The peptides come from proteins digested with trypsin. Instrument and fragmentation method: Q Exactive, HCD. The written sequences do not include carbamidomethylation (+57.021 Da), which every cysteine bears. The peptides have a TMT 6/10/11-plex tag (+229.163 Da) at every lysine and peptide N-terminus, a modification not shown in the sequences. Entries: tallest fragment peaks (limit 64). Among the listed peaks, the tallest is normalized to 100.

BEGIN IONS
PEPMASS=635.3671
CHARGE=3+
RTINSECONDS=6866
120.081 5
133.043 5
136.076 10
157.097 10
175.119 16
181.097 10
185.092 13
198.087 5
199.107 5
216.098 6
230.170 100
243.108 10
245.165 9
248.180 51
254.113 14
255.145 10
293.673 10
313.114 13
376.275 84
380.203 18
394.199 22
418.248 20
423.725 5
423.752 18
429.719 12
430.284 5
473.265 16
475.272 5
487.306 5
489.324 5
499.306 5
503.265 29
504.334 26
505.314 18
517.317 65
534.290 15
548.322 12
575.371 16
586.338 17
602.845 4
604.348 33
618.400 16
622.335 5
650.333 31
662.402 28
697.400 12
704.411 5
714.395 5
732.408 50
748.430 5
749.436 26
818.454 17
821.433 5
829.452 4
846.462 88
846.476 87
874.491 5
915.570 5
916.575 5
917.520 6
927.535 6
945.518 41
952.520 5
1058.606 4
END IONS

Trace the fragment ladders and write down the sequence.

At charge 3+, a precursor m/z of 635.3671 gives a neutral mass of 1903.079 Da.

Series: y; read from: C-terminus; start: water plus a proton (19.018):
y1 376.275: +357.257 = K(+229.16)
y2 504.334: +128.059 = Q
y3 575.371: +71.037 = A
y4 662.402: +87.031 = S
y5 749.436: +87.034 = S
From the end of the y ladder to the whole peptide (MH+): 1154.65 = a stretch that the mass alone does not identify

b ladder (N-terminus first), start = proton (1.007):
b2 418.248: +417.241 = a gap that may be G + M, or S + T, after taking off the terminal +229.16 (this step gives no order)
b3 517.317: +99.069 = V
b4 604.348: +87.031 = S
b5 732.408: +128.060 = Q
b7 945.518: +213.110 = a gap that may be G + R, or N + V (this step gives no order)
b8 1058.606: +113.088 = L/I

b 1058.606 plus y 749.436 differs from the neutral mass plus two protons by 97.05 = P

These singly charged ions give only part of the sequence: {417.241}VSQ{213.110}LPSSAQK. L = Leu or Ile.

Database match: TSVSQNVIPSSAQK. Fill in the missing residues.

417.241 = (tmt)-TS (calculated 417.243)
213.110 = NV (calculated 213.111)
Total: 1903.078 Da calculated, 1903.079 Da from the precursor.

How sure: 99%
Peaks accounted for: 157.097 is int. PS-CO; 185.092 is int. PS; 198.087 is int. SQ-H2O; 216.098 is int. SQ; 230.170 is whole tag; 243.108 is int. QN; 376.275 is y1; 418.248 is b2; 423.752 is y6++; 487.306 is y2-NH3; 489.324 is a3; 499.306 is b3-H2O; 504.334 is y2; 517.317 is b3; 575.371 is y3; 586.338 is b4-H2O; 604.348 is b4; 662.402 is y4; 704.411 is a5; 714.395 is b5-H2O; 732.408 is b5; 749.436 is y5; 917.520 is a7; 945.518 is b7; 1058.606 is b8